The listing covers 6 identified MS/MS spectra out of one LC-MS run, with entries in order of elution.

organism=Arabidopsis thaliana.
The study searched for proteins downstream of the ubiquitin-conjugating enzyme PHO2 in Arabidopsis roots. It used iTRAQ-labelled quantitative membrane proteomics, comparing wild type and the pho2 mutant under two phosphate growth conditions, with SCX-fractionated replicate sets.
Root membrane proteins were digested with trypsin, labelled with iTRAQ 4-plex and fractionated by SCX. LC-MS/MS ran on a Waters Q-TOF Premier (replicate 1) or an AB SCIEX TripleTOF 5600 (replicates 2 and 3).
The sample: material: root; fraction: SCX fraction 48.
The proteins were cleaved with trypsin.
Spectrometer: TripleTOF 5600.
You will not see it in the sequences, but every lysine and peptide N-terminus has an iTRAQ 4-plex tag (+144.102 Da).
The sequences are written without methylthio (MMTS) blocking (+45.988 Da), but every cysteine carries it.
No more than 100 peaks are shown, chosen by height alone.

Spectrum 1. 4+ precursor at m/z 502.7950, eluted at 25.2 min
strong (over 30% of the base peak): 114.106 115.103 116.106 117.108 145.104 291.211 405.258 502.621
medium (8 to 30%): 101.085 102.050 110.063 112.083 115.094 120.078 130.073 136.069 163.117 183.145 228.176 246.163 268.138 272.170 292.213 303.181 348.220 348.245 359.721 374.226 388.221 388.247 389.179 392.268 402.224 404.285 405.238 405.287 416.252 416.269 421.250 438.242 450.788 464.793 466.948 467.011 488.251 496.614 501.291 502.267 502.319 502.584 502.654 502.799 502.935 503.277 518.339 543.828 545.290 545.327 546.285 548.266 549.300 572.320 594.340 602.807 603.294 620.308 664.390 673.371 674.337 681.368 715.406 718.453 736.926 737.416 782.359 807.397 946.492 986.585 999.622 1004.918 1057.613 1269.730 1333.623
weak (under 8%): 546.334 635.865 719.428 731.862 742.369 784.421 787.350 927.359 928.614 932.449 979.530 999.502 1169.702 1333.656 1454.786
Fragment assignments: y1 +K 291.211, y3 +GG 405.258, y4 +I 518.339, b4^2 359.721, b6^2 +PL 464.793, b7 +A 999.622, b8^2 +S 543.828, b9^2 +T 594.340, b10-H2O^2 635.865, b12-H2O^2 736.926, b12-NH3^2 737.416, prec^4 502.799, reporter ion 114.106, reporter ion 115.103, reporter ion 116.106, reporter ion 117.108, y1+i 292.213
Proposed sequence: EATKPLASTTTTIGGK
Conf.: high
Theoretical neutral mass: 2007.1577 Da; Precursor mass error: -3.4 ppm; Bonds covered: 8 of 15; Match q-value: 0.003; Measured neutral mass: 2007.151 Da

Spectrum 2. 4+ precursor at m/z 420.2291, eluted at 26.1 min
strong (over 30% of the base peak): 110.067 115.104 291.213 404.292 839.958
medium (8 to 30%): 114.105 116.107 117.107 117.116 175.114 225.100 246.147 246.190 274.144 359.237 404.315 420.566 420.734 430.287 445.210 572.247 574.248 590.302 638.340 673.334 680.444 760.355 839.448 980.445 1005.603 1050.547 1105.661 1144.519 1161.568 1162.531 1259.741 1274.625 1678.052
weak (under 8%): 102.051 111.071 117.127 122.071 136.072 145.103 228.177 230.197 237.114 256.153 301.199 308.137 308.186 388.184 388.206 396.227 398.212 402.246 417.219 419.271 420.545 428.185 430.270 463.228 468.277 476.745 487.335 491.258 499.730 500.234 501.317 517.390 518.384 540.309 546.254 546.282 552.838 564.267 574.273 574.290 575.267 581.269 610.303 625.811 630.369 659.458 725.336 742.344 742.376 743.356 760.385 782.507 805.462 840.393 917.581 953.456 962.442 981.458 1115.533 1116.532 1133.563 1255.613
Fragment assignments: y1 +K 291.213, y2 +I 404.292, y3 +I 517.390, y4 +Y 680.444, y7 +SHT 1005.603, y8^2 +V 552.838, b3 +ENG 445.210, b4 +E 574.248, b5 +V 673.334, b6 +S 760.355, b8^2 +HT 499.730, b9^2 +Y 581.269, b10 +I 1274.625, b3-NH3 428.185, b6-H2O 742.344, b8-H2O 980.445, b9-NH3 1144.519, a3 417.219, prec^2 839.448, reporter ion 114.105, reporter ion 115.104, reporter ion 116.107, reporter ion 117.107, reporter ion 117.116
Proposed sequence: ENGEVSHTYIIK
Conf.: high
Theoretical neutral mass: 1676.8977 Da; Precursor mass error: -6.2 ppm; Bonds covered: 8 of 11; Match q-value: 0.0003; Measured neutral mass: 1676.887 Da

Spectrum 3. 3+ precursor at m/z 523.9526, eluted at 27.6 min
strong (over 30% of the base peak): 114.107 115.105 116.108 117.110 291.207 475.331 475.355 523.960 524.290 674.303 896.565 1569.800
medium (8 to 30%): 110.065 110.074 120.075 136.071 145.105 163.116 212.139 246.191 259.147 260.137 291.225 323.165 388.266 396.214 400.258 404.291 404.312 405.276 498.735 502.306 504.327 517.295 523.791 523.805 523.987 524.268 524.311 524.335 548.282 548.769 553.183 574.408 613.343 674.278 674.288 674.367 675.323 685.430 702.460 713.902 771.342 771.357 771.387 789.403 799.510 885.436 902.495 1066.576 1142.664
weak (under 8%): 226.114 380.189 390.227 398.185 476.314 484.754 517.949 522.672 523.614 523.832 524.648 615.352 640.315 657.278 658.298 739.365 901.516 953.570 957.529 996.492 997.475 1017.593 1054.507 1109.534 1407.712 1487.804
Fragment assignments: y2 +LK 404.291, y3 +A 475.331, y4 +V 574.408, y5 +Q 702.460, y6 +P 799.510, y6^2 400.258, y7 +P 896.565, b1 +N 259.147, b2 +H 396.214, b4 +YD 674.303, b5 +P 771.357, b7^2 +PQ 498.735, y5-NH3 685.430, b4-NH3 657.278, prec-H2O^3 517.949, prec^3 523.960, immonium H 110.074, reporter ion 114.107, reporter ion 115.105, reporter ion 116.108, reporter ion 117.110
Proposed sequence: NHYDPPQVALK
Conf.: high
Theoretical neutral mass: 1568.8555 Da; Precursor mass error: -12.4 ppm; Bonds covered: 8 of 10; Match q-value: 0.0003; Measured neutral mass: 1568.836 Da

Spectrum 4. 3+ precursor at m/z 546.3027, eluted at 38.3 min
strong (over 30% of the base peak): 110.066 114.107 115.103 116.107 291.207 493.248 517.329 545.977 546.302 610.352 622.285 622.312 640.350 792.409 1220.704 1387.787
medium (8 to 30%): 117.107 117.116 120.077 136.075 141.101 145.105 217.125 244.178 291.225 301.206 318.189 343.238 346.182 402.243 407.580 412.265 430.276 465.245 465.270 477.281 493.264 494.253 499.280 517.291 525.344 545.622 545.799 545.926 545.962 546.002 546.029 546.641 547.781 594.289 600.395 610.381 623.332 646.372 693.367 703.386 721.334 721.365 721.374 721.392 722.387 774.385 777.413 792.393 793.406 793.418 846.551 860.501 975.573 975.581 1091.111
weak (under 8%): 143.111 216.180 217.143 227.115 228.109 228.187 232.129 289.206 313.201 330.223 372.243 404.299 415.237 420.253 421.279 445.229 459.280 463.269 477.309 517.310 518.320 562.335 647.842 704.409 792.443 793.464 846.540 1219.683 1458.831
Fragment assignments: y2 +EK 420.253, y3 +G 477.281, y4 +Y 640.350, y5 +H 777.413, y10^2 647.842, y11^3 +V 465.245, b1 +V 244.178, b3 +VS 430.276, b5 +IG 600.395, b7 +PY 860.501, b8^2 +H 499.280, y2-H2O 402.243, b3-H2O 412.265, b4-H2O 525.344, a1 216.180, prec^3 546.302, immonium Y 136.075, reporter ion 114.107, reporter ion 115.103, reporter ion 116.107, reporter ion 117.107, reporter ion 117.116, prec^3+i 546.641
Proposed sequence: VVSIGPYHYGEK
Conf.: fairly high
Theoretical neutral mass: 1635.8864 Da; Precursor mass error: -0.1 ppm; Bonds covered: 8 of 11; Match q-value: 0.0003; Measured neutral mass: 1635.886 Da

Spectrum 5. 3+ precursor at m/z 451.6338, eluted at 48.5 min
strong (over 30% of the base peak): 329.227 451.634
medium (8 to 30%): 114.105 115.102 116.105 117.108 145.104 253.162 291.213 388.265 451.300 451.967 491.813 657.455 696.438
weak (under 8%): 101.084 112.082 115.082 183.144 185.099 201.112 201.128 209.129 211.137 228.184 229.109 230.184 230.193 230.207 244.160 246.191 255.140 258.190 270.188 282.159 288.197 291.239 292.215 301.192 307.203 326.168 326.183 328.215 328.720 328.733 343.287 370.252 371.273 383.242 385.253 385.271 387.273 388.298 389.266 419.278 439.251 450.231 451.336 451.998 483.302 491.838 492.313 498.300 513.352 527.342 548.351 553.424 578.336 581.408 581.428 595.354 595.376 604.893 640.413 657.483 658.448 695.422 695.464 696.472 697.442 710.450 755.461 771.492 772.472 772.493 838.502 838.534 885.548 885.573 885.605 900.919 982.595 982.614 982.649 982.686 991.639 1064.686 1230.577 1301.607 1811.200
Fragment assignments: y1 +K 291.213, y2 +P 388.265, y4 +LR 657.455, y4^2 329.227, y5 +D 772.472, y6 +L 885.573, y7 +P 982.614, y7^2 491.813, y8^2 +L 548.351, b1 +L 258.190, b2 +L 371.273, b4 +PL 581.408, b5 +D 696.438, y2-H2O 370.252, y3-NH3 527.342, y4-NH3 640.413, y5-NH3 755.461, y7-NH3^2 483.302, a1 230.193, a2 343.287, prec^3 451.634, int LR 270.188, int PLD 326.168, int LPLD 439.251, int LDLR 498.300, int PLDLR 595.354, reporter ion 114.105, reporter ion 115.102, reporter ion 116.105, reporter ion 117.108, y1+i 292.215, y2+i 389.266, prec^3+i 451.967, y7^2+i 492.313, b5+i 697.442
Proposed sequence: LLPLDLRPK
Conf.: high
Theoretical neutral mass: 1351.8795 Da; Precursor mass error: +0.1 ppm; Bonds covered: 7 of 8; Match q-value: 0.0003; Measured neutral mass: 1351.880 Da

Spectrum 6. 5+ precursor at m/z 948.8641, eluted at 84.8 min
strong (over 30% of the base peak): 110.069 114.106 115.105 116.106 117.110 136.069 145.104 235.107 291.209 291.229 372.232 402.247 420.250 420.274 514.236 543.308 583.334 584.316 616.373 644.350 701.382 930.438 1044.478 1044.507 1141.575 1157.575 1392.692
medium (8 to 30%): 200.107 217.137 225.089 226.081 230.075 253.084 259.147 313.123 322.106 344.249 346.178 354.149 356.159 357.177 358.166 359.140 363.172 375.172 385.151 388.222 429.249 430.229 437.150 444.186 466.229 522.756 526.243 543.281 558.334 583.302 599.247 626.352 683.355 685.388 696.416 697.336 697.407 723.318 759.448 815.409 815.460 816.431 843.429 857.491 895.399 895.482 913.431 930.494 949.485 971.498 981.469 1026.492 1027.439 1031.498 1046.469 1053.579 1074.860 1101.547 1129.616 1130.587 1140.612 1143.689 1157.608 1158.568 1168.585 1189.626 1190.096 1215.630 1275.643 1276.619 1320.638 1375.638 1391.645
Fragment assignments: y1 +K 291.209, y2 +E 420.250, y4 +IY 696.416, b2 +NL 372.232, b3 +G 429.249, b4 +N 543.308, b5 +T 644.350, b6 +G 701.382, b7 +N 815.409, b8 +D 930.438, b9 +N 1044.478, b10 +L 1157.575, b11 +Y 1320.638, b12 +A 1391.645, y2-H2O 402.247, y10-NH3 1375.638, b6-H2O 683.355, b8-NH3 913.431, b9-H2O 1026.492, b9-NH3 1027.439, int IEN 357.177, int GLDK 558.334, immonium H 110.069, reporter ion 114.106, reporter ion 115.105, reporter ion 116.106, reporter ion 117.110, b10+i 1158.568
Proposed sequence: NLGNTGNDNLYAQMIEDADGLDKIENLQSHDNNEIYEK
Conf.: fairly high
Theoretical neutral mass: 4739.2622 Da; Precursor mass error: +4.6 ppm; Bonds covered: 14 of 37; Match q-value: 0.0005; Measured neutral mass: 4739.284 Da